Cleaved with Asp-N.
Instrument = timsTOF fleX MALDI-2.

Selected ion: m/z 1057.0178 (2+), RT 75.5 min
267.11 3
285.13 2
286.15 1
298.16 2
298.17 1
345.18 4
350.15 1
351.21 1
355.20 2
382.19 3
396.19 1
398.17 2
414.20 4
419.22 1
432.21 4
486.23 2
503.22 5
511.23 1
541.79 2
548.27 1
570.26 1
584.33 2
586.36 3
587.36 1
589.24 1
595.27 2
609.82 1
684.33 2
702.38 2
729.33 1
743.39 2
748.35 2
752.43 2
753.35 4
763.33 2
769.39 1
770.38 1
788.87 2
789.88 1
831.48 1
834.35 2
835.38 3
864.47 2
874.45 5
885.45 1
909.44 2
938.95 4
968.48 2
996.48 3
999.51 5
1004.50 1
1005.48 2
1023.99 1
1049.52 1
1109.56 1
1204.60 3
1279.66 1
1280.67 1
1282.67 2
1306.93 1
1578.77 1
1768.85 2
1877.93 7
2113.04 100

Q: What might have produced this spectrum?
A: DTKSYWKSLGISPFHEFA (near certain)

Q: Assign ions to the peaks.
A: 2113.04 is prec+, 999.51 is y17++, 503.22 is y4+, 874.45 is b15++, 432.21 is b4+, 345.18 is b3+, 938.95 is b16++, 414.20 is b4-H2O+, 1204.60 is y11+, 996.48 is b8+, 355.20 is GISP internal, 909.44 is b7+, 763.33 is b6-H2O+, 968.48 is a8+, 595.27 is b5+, 1768.85 is y15+, 729.33 is y6-H2O+, 511.23 is PFHE internal, 1109.56 is b9+, 1279.66 is b11+, 1280.67 is b11+ M+1, 298.17 is ISP internal

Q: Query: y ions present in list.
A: y4, y11, y15 and y17.

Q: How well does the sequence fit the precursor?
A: Error in ppm: -5.0 (calculated m/z 1057.0231).

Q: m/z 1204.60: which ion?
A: The ion observed at m/z 1204.60 is y11+. It represents the last 11 residues (SLGISPFHEFA), charge 1+.